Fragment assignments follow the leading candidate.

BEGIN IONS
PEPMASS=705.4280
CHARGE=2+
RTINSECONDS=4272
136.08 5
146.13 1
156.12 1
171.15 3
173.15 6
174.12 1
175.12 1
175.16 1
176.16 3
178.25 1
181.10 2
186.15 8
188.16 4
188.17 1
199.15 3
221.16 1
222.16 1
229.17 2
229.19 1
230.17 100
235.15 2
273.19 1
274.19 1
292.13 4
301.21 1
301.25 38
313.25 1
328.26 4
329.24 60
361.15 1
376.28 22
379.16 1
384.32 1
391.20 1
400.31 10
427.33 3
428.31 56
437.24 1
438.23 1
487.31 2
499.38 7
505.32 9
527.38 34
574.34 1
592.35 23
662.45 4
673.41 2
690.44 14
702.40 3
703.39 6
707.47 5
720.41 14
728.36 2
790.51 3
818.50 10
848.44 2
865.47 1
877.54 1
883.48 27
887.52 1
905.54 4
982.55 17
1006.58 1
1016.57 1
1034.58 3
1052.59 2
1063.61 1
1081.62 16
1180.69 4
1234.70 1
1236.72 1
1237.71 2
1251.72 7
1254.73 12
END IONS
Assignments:
mz,ion
136.08,Imm-Y
171.15,int VV-CO
199.15,int VV
230.17,intact tag
292.13,int YQ
301.25,a1
329.24,b1
361.15,int YQS-H2O
376.28,y1
379.16,int YQS
391.20,int VYQ
400.31,a2
428.31,b2
487.31,y2-H2O
499.38,a3
505.32,y2
527.38,b3
574.34,y3-H2O
592.35,y3
662.45,a4
690.44,b4
702.40,y4-H2O
703.39,y4-NH3
720.41,y4
790.51,a5
818.50,b5
865.47,y5-H2O
877.54,a6
883.48,y5
887.52,b6-H2O
905.54,b6
982.55,y6
1006.58,a7
1016.57,b7-H2O
1034.58,b7
1063.61,y7-H2O
1081.62,y7
Candidates, best first:
#1 [TMT6plex]-VVVYQSEK[TMT6plex] [99%]
PTMs: a TMT 6/10/11-plex tag on the N-terminus and a TMT 6/10/11-plex tag on K8
Chemical formula: C59[13C]8H110N12[15N]2O18
Precursor error: +5.9 ppm
Backbone bonds with an ion: 7 of 7
Species: Desulfitobacterium hafniense
Order not fixed by the main ion series: none

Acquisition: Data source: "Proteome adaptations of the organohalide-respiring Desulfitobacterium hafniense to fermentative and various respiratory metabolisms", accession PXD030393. Sample source (organism): Desulfitobacterium hafniense DCB-2. The protease here was trypsin. MS instrument: Orbitrap Fusion Lumos | fragmentation: HCD.